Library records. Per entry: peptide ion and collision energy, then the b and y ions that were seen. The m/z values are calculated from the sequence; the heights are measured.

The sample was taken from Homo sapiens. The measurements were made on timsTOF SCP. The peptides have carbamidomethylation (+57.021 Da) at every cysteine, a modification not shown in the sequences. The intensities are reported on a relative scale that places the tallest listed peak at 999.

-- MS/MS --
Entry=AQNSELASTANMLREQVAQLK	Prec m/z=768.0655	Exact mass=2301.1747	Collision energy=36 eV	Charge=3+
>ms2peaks
(1052.05, 691) = y19(2+)
(951.51, 674) = y17(2+)
(902.42, 932) = b9
(886.99, 641) = y16(2+)
(830.45, 724) = y15(2+)
(794.93, 782) = y14(2+)
(714.34, 75) = b7
(643.30, 441) = b6
(530.22, 741) = b5
(459.29, 882) = y4
(314.15, 999) = b3

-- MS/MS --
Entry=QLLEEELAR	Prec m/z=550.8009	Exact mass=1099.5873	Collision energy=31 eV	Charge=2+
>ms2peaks
(972.54, 205) = y8
(859.45, 580) = y7
(855.45, 262) = b7
(746.37, 399) = y6
(742.36, 334) = b6
(617.33, 653) = y5
(488.28, 999) = y4
(359.24, 314) = y3
(355.23, 298) = b3
(246.16, 326) = y2
(242.15, 709) = b2

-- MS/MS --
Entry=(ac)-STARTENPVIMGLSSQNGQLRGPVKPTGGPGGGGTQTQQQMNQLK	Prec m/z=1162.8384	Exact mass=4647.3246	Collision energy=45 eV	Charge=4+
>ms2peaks
(1155.09, 62) = y23(2+)
(889.46, 575) = y7
(836.91, 999) = y16(2+)
(802.37, 376) = b7
(731.36, 40) = y13(2+)
(706.86, 393) = b13(2+)
(688.33, 141) = b6
(499.75, 447) = b9(2+)
(388.26, 588) = y3

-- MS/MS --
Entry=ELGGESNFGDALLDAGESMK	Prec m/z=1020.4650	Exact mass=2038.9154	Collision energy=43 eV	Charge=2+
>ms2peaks
(1418.64, 347) = b14
(1353.64, 333) = y13
(1206.57, 553) = y12
(1190.53, 588) = b12
(1149.55, 468) = y11
(1077.45, 737) = b11
(1034.52, 567) = y10
(963.48, 298) = y9
(891.38, 255) = b9
(850.40, 631) = y8
(834.36, 411) = b8
(737.31, 354) = y7
(687.29, 673) = b7
(622.29, 567) = y6
(573.25, 496) = b6
(551.25, 737) = y5
(494.23, 553) = y4
(486.22, 588) = b5
(365.19, 999) = y3
(357.18, 503) = b4

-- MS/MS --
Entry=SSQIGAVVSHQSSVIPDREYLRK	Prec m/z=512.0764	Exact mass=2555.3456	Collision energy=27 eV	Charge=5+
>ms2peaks
(1268.62, 63) = b13
(795.93, 755) = y13(2+)
(731.90, 377) = y12(2+)
(595.34, 629) = y9(2+)
(544.27, 873) = b6
(538.80, 999) = y8(2+)
(416.21, 629) = b4
(303.13, 859) = b3

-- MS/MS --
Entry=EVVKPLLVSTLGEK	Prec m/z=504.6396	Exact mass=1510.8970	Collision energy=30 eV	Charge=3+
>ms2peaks
(846.49, 438) = y8
(779.50, 343) = b7
(733.41, 598) = y7
(666.42, 284) = b6
(634.34, 999) = y6
(547.31, 481) = y5
(446.26, 737) = y4
(333.18, 642) = y3

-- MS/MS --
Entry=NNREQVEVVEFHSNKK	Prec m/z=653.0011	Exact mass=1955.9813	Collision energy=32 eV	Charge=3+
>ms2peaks
(1068.54, 198) = b9
(988.52, 573) = y8
(969.47, 206) = b8
(905.95, 757) = b15(2+)
(889.45, 397) = y7
(870.41, 529) = b7
(841.90, 646) = b14(2+)
(784.88, 874) = b13(2+)
(760.41, 779) = y6
(741.36, 507) = b6
(741.36, 73) = b12(2+)
(642.30, 213) = b5
(613.34, 492) = y5
(599.30, 521) = b10(2+)
(544.30, 691) = y9(2+)
(514.24, 448) = b4
(494.76, 654) = y8(2+)
(485.24, 602) = b8(2+)
(476.28, 830) = y4
(435.71, 433) = b7(2+)
(385.19, 896) = b3
(380.71, 646) = y6(2+)
(307.17, 999) = y5(2+)
(275.21, 140) = y2

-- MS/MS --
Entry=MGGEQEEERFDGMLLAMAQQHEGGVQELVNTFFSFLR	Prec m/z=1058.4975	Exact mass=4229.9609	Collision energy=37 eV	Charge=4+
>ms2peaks
(1130.60, 492) = y9
(1031.53, 391) = y8
(917.49, 369) = y7
(816.44, 478) = y6
(805.33, 999) = b14(2+)
(669.37, 796) = y5
(654.76, 840) = b11(2+)

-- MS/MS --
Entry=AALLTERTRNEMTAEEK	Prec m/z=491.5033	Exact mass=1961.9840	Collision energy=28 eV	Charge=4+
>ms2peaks
(854.42, 637) = y14(2+)
(797.88, 523) = y13(2+)
(747.35, 865) = y12(2+)
(708.32, 999) = y6
(628.34, 731) = b11(2+)
(476.24, 235) = y4
(405.20, 751) = y3
(276.16, 657) = y2